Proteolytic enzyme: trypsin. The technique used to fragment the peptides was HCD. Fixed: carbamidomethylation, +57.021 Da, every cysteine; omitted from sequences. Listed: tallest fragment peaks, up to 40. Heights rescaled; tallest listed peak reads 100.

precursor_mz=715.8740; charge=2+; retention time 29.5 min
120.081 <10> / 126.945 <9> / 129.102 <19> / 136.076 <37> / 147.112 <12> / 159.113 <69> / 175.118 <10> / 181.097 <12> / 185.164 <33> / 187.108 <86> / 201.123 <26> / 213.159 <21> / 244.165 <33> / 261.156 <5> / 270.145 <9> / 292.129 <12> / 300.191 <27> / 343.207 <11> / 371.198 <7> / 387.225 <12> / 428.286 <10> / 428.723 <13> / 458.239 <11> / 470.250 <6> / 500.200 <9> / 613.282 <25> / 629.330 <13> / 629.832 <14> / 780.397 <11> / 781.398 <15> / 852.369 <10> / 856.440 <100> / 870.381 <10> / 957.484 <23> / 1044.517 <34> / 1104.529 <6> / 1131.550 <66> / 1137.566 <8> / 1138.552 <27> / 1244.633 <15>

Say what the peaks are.
y1 +K = 147.112, y2 +P = 244.165, y4 +AL = 428.286, y8 = 856.440, y8 2+ = 428.723, y9 +T = 957.484, y10 +S = 1044.517, y11 +S = 1131.550, y12 +I = 1244.633, b2 +SV = 187.108, b3 +I = 300.191, b4 +S = 387.225, y1-H2O = 129.102, a2 = 159.113, int(VI-CO) = 185.164, int(IS) = 201.123, int(VI) = 213.159, int(PSEDA) = 500.200, int(PSEDAL) = 613.282

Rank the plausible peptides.
SVISSTPSEDALPK [0.99]

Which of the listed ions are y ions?
y1, y2, y4, y8, y9, y10, y11 and y12.